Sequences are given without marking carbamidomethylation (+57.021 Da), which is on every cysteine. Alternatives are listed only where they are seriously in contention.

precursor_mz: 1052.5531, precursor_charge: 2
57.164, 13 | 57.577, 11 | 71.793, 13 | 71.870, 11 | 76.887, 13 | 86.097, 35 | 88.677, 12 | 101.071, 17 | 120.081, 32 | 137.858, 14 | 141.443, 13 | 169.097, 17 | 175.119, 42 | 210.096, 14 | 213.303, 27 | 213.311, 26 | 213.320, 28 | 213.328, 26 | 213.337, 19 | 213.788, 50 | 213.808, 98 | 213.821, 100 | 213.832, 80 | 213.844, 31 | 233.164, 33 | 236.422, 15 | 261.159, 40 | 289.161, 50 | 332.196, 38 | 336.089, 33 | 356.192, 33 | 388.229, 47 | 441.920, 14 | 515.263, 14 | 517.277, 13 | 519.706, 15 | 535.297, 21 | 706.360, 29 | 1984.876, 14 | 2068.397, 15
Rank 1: FIAANNNELLANLGNFVNR - 0.90
Theoretical neutral mass: 2103.0861 Da
Mass error: +2.6 ppm
Measured neutral mass: 2103.092 Da
Annotated peaks:
86.097 L/I immonium
120.081 F immonium
175.119 y1
233.164 a2
261.159 b2
289.161 y2
332.196 b3
356.192 internal ANLG
388.229 y3
517.277 b5
535.297 y4
706.360 y6

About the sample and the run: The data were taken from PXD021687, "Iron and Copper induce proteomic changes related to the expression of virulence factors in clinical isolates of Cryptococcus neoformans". Sample: Cryptococcus neoformans VNI. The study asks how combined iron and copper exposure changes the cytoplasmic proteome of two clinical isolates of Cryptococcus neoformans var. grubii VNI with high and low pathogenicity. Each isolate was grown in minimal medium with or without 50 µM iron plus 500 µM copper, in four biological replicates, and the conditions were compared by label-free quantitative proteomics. Sample details: strain: clinical isolate 2807 (VNI); material: cytoplasmic protein extract of yeast cells; medium: minimal medium. Peptides were produced with trypsin as the protease. For these measurements the instrument was Q Exactive HF.